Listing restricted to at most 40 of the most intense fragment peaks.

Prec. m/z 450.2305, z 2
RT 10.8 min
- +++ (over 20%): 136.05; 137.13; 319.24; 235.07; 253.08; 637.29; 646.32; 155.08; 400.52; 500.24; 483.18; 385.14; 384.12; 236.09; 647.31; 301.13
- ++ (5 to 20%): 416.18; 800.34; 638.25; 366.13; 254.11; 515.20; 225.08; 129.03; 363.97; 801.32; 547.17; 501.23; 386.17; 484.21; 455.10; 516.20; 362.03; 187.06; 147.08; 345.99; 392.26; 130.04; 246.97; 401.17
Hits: {"VYHDMVK(+8.01)": "99%"}
Monoisotopic mass: 898.4462 Da
Mass error: +0.2 ppm
Explained intensity: 58%
Bonds covered: 6 of 6
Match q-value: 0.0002
Neutral mass: 898.446 Da
Fragment annotation: imm. Y at 136.05, y5 2+ at 319.24, a2 at 235.07, y5 at 637.29, b5 at 646.32, y1 at 155.08, y6 2+ at 400.52, y4 at 500.24, y4-NH3 at 483.18, y3 at 385.14, b5 isotope at 647.31, y6 at 800.34, y5 isotope at 638.25, b4 at 515.20, y6 isotope at 801.32, y4 isotope at 501.23, y4-NH3 isotope at 484.21

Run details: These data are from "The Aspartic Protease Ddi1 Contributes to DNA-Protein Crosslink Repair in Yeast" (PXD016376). Sample source (organism): Saccharomyces cerevisiae. The study asks whether the conserved aspartic protease Ddi1 helps repair DNA-protein crosslinks in budding yeast. Chromatin from yeast lacking WSS1 and DDI1, complemented with either wild-type DDI1 or the protease-dead ddi1-D220A and treated with hydroxyurea, was compared by SILAC proteomics. Sample conditions: material: chromatin fraction. Digestion enzyme: trypsin. Instrument: Orbitrap Fusion, HCD. Fragment masses are of low resolution, good to about 0.5 m/z.